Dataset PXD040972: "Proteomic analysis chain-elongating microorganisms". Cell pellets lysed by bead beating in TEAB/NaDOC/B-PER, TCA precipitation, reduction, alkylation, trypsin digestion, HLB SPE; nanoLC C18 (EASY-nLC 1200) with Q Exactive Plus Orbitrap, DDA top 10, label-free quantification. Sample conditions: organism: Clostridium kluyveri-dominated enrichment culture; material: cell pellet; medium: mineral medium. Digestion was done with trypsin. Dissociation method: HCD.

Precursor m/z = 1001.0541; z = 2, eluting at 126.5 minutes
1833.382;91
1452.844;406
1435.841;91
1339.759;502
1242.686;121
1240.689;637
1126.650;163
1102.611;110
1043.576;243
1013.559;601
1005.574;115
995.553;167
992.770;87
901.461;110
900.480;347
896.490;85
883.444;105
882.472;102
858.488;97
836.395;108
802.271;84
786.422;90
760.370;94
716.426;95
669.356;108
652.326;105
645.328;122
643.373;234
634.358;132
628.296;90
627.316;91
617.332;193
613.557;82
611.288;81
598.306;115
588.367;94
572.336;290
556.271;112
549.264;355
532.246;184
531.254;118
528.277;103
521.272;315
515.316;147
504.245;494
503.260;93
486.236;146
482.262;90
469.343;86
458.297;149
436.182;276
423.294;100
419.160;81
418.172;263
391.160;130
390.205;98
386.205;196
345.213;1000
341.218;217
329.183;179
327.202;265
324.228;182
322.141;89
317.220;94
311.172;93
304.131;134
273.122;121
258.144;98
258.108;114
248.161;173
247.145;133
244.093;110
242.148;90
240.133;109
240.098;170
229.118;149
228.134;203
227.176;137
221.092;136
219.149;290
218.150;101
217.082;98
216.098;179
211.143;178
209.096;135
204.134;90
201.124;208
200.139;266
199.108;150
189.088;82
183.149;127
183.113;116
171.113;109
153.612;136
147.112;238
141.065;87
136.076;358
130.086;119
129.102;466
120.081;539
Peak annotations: 147.112 [y1]; 248.161 [y2]; 345.213 [y3]; 458.297 [y4]; 515.316 [y5]; 572.336 [y6]; 643.373 [y7]; 1339.759 [y13]; 1452.844 [y14]; 221.092 [b2]; 322.141 [b3]; 436.182 [b4]; 549.264 [b5]; 129.102 [y1-H2O]; 130.086 [y1-NH3]; 327.202 [y3-H2O]; 304.131 [b3-H2O]; 418.172 [b4-H2O]; 419.160 [b4-NH3]; 531.254 [b5-H2O]; 532.246 [b5-NH3]; 645.328 [b6-NH3]; 521.272 [a5]; 228.134 [int GGL]; 240.098 [int EAG-H2O]; 258.108 [int EAG]; 273.122 [int GTN]; 311.172 [int TNI-H2O]; 329.183 [int TNI]; 341.218 [int NIL]; 386.205 [int GTNI]; 136.076 [imm. Y]
Top hit: YGTNILINILNEAGGLPTK, secure
Formula: C90H149N23O28; Calculated monoisotopic mass: 2000.0942 Da; Error: -0.3 ppm; Share of listed intensity explained: 43%; Order not fixed by the main ion series: Y1-G2, I7-E12